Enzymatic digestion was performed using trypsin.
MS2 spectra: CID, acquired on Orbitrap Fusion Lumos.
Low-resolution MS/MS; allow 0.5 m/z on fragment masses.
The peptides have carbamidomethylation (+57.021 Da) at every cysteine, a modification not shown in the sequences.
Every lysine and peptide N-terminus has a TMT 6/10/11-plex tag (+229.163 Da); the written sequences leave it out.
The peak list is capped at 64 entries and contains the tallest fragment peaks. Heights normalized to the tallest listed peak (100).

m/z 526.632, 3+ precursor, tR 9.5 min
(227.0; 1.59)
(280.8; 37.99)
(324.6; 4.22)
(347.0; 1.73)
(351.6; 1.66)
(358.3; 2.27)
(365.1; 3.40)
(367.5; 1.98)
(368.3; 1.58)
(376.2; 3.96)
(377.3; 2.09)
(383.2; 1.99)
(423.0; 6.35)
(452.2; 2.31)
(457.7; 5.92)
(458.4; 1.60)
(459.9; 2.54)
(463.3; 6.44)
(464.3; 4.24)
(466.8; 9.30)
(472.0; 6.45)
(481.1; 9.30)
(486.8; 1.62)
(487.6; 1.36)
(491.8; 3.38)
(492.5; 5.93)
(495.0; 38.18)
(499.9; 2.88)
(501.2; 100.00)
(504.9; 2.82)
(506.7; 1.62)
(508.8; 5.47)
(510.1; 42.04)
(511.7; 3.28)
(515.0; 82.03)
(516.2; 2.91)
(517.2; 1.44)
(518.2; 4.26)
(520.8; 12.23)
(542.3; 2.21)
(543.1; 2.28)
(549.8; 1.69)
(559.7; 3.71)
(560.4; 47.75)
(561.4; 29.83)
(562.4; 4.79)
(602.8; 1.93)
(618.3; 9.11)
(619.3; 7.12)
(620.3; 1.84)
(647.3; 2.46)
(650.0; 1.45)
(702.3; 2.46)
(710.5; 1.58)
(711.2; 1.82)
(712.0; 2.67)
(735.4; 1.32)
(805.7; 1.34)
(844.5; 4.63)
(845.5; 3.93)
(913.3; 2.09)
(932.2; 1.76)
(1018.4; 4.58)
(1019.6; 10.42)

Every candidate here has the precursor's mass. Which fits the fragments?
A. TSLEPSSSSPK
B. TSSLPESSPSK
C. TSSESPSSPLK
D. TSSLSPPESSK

TSSLPESSPSK, listed as B.

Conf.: 99%
Peaks accounted for:
mz,ion
376.2,y1
463.3,y2
560.4,y3
280.8,y3++
481.1,y7++
618.3,b4
844.5,b6
510.1,b8++
542.3,y3-H2O
520.8,p-H2O+++